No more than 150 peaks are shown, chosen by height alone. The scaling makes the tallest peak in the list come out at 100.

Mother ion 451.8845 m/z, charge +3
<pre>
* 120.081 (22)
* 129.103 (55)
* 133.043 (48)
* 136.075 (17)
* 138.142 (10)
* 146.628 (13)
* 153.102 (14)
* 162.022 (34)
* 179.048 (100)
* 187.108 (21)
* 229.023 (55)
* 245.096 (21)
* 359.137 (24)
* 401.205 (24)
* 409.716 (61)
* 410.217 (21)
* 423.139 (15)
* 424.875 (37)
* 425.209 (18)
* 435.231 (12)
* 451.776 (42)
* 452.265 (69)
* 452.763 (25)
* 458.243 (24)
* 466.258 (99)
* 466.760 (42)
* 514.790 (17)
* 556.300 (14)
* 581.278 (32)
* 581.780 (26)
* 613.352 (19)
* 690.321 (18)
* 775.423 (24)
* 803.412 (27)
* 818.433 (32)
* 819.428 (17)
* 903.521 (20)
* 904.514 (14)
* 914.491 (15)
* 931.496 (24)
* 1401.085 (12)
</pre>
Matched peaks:
- 120.081: immonium F
- 133.043: immonium C(cam)
- 179.048: y1
- 245.096: internal-PM(+15.99)
- 359.137: y3-CH4SO
- 401.205: b7-NH3²⁺
- 409.716: b7²⁺
- 410.217: b7²⁺ M+1
- 423.139: y3
- 466.258: b8²⁺
- 466.760: b8²⁺ M+1
- 514.790: b9²⁺
- 818.433: b7
- 914.491: b8-NH3
- 931.496: b8
Call: KSARNFNLPM(+15.99)C(+57.02)
Reliability: 90%
Other contenders: none found
Mods: oxidation on M10 and carbamidomethylation on C11; Molecular formula: C56H92N18O17S2; Monoisotopic mass: 1352.6329 Da; Explained intensity: 46%; Bonds covered: 4 of 10; Protein match: Succinyl-CoA:3-ketoacid coenzyme A transferase 1, mitochondrial (OXCT1, P55809); Location: 225-235; Protein's organism: Homo sapiens; Order not shown by the fragments: K1-N7

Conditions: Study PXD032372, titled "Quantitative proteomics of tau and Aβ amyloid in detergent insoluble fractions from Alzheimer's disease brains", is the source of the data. Taxon: Homo sapiens. Recorded for this sample: material: frontal cortex; clinical group: Alzheimer's disease. Enzyme: Lys-N. How were the spectra acquired? On Orbitrap Eclipse, using HCD.